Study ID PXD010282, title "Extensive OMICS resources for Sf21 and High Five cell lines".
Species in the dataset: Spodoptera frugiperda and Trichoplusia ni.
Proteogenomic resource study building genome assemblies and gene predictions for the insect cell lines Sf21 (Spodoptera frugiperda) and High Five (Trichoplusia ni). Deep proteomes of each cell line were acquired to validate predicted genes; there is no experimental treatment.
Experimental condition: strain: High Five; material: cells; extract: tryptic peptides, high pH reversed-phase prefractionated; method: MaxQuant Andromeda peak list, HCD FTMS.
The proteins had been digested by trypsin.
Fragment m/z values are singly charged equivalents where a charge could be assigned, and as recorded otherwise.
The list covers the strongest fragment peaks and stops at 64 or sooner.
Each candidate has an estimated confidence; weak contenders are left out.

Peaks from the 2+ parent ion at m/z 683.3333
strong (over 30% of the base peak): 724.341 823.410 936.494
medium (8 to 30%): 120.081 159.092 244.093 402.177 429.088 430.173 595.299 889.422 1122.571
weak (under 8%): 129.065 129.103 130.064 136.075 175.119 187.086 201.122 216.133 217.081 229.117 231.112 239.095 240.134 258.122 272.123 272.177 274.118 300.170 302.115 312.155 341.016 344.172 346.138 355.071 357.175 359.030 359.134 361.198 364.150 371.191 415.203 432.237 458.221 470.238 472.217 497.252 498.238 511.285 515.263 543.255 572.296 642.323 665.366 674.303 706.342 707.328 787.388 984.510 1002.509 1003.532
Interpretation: AGDWLVEYAWR (confidence 0.99)
PTMs: none; Molecular formula: C65H88N16O17; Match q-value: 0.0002; Protein: Glycogen debranching enzyme (LOC113495376, A0A7E5VNL0); Protein positions: 1025-1035; Protein's organism: Trichoplusia ni; Neutral mass: 1364.652 Da; Order not fixed by the main ion series: A1-G2
Explained peaks: 129.07 is b2, 136.08 is imm(Y), 159.09 is imm(W), 175.12 is y1, 201.12 is internal-VE-CO, 229.12 is internal-VE, 244.09 is b3, 258.12 is internal-AW, 272.18 is internal-WL-CO, 274.12 is internal-DW-CO, 300.17 is internal-WL, 302.12 is internal-DW, 344.17 is y2-NH3, 346.14 is internal-EYA-H2O, 359.13 is internal-GDW, 361.20 is y2, 364.15 is internal-EYA, 402.18 is a4, 430.17 is b4, 432.24 is y3, 472.22 is internal-GDWL, 515.26 is a5, 543.26 is b5, 595.30 is y4, 642.32 is b6, 724.34 is y5, 823.41 is y6, 936.49 is y7, 1122.57 is y8